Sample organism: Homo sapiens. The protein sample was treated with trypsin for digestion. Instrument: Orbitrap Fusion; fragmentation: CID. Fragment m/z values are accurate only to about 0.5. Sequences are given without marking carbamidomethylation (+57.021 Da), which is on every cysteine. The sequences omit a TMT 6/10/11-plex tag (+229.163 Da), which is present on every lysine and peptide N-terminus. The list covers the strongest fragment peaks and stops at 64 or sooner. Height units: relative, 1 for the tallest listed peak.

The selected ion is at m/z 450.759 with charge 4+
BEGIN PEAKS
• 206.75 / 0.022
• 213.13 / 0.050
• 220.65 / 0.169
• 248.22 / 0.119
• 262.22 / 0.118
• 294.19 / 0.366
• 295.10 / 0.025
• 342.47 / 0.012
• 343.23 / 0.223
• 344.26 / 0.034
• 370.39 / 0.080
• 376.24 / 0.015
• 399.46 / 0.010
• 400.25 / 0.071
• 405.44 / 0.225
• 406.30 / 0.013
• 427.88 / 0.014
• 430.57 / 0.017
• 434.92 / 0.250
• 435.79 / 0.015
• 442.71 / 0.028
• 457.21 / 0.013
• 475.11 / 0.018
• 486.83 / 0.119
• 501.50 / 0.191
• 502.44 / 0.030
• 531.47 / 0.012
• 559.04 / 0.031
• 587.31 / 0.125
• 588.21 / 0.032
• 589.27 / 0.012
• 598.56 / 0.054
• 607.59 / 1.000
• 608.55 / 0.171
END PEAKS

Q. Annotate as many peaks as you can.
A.
ion	m/z
y4²⁺	370.39
y6²⁺ +FD	501.50
y7²⁺ +D	559.04
y8²⁺ +P	607.59
y8³⁺	405.44
y10³⁺ +PM[+15.9949]	486.83
b1 +I	343.23
b2²⁺ +P	220.65
b3 +M[+15.9949]	587.31
b3²⁺	294.19
b5²⁺ +PD	400.25
b3 13C	588.21

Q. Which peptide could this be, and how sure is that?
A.
  IPM[+15.9949]PDFDLHLK: 0.99

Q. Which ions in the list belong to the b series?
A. b1, b2, b3 and b5.

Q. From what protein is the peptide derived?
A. Neuroblast differentiation-associated protein AHNAK (AHNAK, Q09666), residues 2963 to 2973.

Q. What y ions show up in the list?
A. y4, y6, y7, y8 and y10.

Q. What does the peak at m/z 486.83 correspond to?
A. Peak at m/z 486.83, assigned y10³⁺: the last 10 residues (PMPDFDLHLK), charge 3+.